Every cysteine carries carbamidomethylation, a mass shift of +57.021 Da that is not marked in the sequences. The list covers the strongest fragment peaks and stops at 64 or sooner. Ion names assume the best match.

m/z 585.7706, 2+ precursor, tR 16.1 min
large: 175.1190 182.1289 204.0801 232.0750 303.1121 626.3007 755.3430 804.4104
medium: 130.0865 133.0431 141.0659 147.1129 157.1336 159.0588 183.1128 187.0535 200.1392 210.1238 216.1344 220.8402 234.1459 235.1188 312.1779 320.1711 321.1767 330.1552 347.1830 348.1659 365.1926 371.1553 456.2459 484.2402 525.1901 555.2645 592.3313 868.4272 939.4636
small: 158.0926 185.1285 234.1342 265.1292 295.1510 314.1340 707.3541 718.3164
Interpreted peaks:
133.0431,a1
157.1336,int. AL-CO
158.0926,y1-NH3
175.1190,y1
185.1285,int. AL
204.0801,a2
232.0750,b2
295.1510,y2-NH3
303.1121,b3
312.1779,y2
555.2645,y5
626.3007,y6
755.3430,y7
868.4272,y8
939.4636,y9
Top candidate: CAALEAGGEHR
Conf.: 0.99
Modifications: only the fixed ones | Molecular formula: C46H75N17O17S | Precursor mass error: +1.6 ppm | Source protein: Endosialin (CD248, A0A3Q2HA78) | Residues: 131-141 | Species: Equus caballus | Precursor neutral mass: 1169.527 Da | Order not fixed by the main ion series: C1-A2, G7-E9

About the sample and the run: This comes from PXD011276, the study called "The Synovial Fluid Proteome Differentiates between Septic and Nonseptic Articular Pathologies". The specimen is from Equus caballus. The sample: material: synovial fluid; health: healthy; collection: post mortem, abattoir; extract: ProteoMiner low-abundance protein enrichment, on-bead tryptic digest. Protease: trypsin. Acquired on Q Exactive.